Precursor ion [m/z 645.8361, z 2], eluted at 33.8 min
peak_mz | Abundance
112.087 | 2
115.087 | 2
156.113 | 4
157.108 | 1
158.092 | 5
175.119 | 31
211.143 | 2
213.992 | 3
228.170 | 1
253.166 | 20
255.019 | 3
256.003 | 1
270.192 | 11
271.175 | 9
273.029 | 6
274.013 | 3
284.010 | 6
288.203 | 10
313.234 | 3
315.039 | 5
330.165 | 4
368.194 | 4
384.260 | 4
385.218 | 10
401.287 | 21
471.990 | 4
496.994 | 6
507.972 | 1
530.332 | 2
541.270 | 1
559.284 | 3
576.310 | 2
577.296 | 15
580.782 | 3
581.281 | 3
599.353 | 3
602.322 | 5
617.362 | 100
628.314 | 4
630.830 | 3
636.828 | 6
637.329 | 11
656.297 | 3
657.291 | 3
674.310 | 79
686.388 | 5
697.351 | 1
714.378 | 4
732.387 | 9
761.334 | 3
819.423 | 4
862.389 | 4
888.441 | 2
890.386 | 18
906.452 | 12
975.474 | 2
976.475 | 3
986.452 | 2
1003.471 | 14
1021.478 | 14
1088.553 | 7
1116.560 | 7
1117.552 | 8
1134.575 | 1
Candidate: LRDSSDSELLR (prob. 99%)
PTMs: none; Calculated mass: 1289.6575 Da; Error: +0.1 ppm; Cleavages seen: 9 of 10; Measured neutral mass: 1289.658 Da; Order not shown by the fragments: L1-R2
Peak identities: 175.119 y1, 288.203 y2, 401.287 y3, 530.332 y4, 617.362 y5, 732.387 y6, 819.423 y7, 906.452 y8, 1021.478 y9, 270.192 b2, 385.218 b3, 559.284 b5, 674.310 b6, 890.386 b8, 1003.471 b9, 1116.560 b10, 157.108 y1-18, 158.092 y1-17, 271.175 y2-17, 384.260 y3-17, 599.353 y5-18, 714.378 y6-18, 888.441 y8-18, 580.782 y10-17^2, 253.166 b2-17, 368.194 b3-17, 541.270 b5-18, 656.297 b6-18, 862.389 a8, 975.474 a9, 1088.553 a10, 636.828 precursor-18^2, 330.165 int SEL, 112.087 imm R-17, 581.281 y10-17^2 iso1, 976.475 a9 iso1

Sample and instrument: The sample was taken from Homo sapiens. Cleaved with trypsin. Precursor fragmentation: HCD.